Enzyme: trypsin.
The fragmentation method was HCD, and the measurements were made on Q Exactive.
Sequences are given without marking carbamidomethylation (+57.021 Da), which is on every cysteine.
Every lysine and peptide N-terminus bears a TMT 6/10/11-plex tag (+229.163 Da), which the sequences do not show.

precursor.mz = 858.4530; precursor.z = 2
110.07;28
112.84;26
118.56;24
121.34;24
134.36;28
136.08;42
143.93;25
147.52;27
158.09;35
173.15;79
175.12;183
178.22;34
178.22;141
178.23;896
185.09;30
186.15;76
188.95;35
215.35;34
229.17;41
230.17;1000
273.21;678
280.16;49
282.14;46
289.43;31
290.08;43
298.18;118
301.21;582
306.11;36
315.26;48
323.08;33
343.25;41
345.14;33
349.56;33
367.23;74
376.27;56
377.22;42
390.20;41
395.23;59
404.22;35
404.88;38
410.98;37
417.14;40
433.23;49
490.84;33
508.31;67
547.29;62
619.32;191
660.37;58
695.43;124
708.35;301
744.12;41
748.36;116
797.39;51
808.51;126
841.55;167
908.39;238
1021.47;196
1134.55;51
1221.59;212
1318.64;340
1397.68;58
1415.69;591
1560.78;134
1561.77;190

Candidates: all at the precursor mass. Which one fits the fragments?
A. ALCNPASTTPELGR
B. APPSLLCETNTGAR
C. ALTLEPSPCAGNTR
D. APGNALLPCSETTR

APPSLLCETNTGAR, labeled B. Matched b and y ions per candidate: 4 for A, 14 for B, 4 for C and 6 for D.

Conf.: confident
Marked peaks: [(175.12, "y1"), (404.22, "y4"), (619.32, "y6"), (748.36, "y7"), (908.39, "y8"), (1021.47, "y9"), (1134.55, "y10"), (1221.59, "y11"), (1318.64, "y12"), (1415.69, "y13"), (708.35, "y13++"), (301.21, "b1"), (695.43, "b5"), (808.51, "b6"), (158.09, "y1-NH3"), (1397.68, "y13-H2O"), (273.21, "a1"), (185.09, "internal PS"), (280.16, "internal PSL-H2O"), (282.14, "internal PPS"), (290.08, "internal CE"), (298.18, "internal PSL"), (345.14, "internal ETN"), (395.23, "internal PPSL"), (508.31, "internal PPSLL"), (230.17, "whole tag")]